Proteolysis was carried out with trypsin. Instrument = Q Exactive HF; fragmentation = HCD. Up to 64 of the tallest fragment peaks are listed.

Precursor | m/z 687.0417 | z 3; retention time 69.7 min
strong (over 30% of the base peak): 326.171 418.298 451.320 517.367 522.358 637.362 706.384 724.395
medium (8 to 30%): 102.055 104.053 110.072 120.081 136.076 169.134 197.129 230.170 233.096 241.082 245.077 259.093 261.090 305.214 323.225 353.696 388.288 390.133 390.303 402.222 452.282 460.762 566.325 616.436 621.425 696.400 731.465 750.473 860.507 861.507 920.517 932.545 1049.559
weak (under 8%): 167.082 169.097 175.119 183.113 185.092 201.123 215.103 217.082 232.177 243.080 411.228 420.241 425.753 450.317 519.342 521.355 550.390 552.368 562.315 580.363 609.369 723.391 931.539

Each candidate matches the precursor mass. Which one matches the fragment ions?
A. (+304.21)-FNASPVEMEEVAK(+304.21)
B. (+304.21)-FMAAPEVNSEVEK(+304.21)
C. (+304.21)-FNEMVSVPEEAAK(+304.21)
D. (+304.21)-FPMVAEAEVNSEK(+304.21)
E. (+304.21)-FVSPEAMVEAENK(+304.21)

A, which is (+304.21)-FNASPVEMEEVAK(+304.21). In terms of matched b and y ions, the counts are 10 for A, 3 for B, 4 for C, 3 for D and 2 for E.

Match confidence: near certain
Fragment ions:
y1+: 451.320
y2+: 522.358
y3+: 621.425
y4+: 750.473
b1+: 452.282
b2+: 566.325
b3+: 637.362
b4+: 724.395
b6+: 920.517
b7+: 1049.559
y5-H2O+: 861.507
b4-H2O+: 706.384
a3+: 609.369
a4+: 696.400
int SP-H2O: 167.082
int PV-CO: 169.134
int SP: 185.092
int PV: 197.129
int EM-CO: 233.096
int EE-H2O: 241.082
int EM-H2O: 243.080
int EE: 259.093
int EM: 261.090
int PVE: 326.171
int EME: 390.133
E immonium: 102.055
M immonium: 104.053
F immonium: 120.081
tag ion: 305.214